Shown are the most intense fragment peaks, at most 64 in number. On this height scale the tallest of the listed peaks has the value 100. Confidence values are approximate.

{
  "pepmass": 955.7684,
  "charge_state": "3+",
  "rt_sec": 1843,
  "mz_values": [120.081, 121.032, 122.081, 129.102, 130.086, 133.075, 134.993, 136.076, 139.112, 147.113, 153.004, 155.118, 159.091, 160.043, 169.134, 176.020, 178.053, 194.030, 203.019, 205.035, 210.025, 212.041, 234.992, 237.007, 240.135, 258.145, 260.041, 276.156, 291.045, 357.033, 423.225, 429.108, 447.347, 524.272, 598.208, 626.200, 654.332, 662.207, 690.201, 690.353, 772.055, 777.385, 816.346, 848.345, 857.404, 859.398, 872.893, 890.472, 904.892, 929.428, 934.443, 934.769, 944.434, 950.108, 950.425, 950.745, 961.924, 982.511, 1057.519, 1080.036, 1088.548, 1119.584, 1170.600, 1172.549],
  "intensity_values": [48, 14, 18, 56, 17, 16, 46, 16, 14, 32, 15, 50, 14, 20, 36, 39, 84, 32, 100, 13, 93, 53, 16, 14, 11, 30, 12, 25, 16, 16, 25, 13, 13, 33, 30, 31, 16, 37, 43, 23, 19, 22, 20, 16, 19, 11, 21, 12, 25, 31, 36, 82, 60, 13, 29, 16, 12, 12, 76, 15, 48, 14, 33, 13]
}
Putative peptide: C(pyrocam)M(ox)FDHPDAEKTLNHLISGFETFEK, very likely, 90%
Calculated monoisotopic mass: 2864.2786 Da | Source protein: Endoribonuclease Dicer (Dicer1, Q8R418) | Taxon: Mus musculus | Neutral mass: 2864.283 Da | Residues whose order the peaks leave open: C1-M2, F3-H5, P6-D7, A8-N13, G18-E20
Peaks accounted for: 1057.519 = y9, 944.434 = y8, 129.102 = y1-18, 1088.548 = y19^2+, 120.081 = imm. F, 690.201 = b5, 662.207 = a5, 524.272 = y4, 1170.600 = y10, 147.113 = y1, 626.200 = b5-64, 258.145 = y2-18, 904.892 = b15^2+, 276.156 = y2, 423.225 = y3, 857.404 = y7, 130.086 = y1-17, 848.345 = b14^2+, 291.045 = b2, 654.332 = y11^2+, 1080.036 = y19-17^2+, 982.511 = y17^2+

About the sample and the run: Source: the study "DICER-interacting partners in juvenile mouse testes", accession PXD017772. Material from Mus musculus was analysed. Recorded for this sample: material: testis lysate; time: 17-18 days postpartum; treatment: anti-DICER immunoprecipitation; extract: immunoprecipitate, on-bead trypsin digest. The digestion used trypsin. Mass spectrometer Q Exactive HF-X, fragmentation HCD.